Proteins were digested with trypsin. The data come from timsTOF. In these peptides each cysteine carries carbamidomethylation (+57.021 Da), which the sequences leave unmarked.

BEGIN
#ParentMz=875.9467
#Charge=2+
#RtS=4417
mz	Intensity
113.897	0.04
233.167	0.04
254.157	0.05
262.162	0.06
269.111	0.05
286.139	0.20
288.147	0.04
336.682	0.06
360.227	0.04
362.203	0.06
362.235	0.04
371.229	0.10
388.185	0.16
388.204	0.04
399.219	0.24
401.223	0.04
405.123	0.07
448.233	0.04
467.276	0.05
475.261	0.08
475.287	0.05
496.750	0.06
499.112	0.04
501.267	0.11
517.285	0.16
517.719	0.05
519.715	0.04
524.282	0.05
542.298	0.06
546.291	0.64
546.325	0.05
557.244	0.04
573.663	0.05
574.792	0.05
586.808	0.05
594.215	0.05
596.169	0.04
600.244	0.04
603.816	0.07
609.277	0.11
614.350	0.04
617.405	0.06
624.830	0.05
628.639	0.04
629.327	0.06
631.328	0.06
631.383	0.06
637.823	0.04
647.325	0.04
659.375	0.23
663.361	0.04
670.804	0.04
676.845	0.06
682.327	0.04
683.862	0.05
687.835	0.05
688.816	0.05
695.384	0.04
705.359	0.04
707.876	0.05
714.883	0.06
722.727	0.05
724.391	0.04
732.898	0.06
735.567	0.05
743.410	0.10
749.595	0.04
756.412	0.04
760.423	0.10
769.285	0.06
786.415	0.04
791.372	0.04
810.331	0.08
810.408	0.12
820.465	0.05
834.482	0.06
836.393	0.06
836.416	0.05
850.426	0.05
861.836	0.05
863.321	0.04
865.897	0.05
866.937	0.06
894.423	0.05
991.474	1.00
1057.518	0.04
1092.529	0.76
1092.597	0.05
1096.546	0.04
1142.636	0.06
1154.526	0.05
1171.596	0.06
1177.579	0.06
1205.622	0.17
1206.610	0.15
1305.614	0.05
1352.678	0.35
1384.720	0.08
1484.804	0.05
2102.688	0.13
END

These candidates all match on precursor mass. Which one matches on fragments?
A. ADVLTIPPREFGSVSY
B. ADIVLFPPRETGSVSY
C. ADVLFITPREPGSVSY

Best fit: C
Match counts for b and y ions: 6 for A, 6 for B and 14 for C.

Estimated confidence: firm, 99%
Labelled peaks:
| m/z | ion |
|---|---|
| 269.111 | y2 |
| 286.139 | b3 |
| 360.227 | int VLF |
| 371.229 | a4 |
| 399.219 | b4 |
| 475.287 | int LFIT |
| 546.291 | b5 |
| 609.277 | y6 |
| 631.383 | a6 |
| 659.375 | b6 |
| 676.845 | y12(2+) |
| 683.862 | b13-NH3(2+) |
| 724.391 | y13-H2O(2+) |
| 732.898 | b14-H2O(2+) |
| 760.423 | b7 |
| 866.937 | precursor-H2O(2+) |
| 894.423 | y8 |
| 991.474 | y9 |
| 1092.529 | y10 |
| 1142.636 | b10 |
| 1205.622 | y11 |
| 1352.678 | y12 |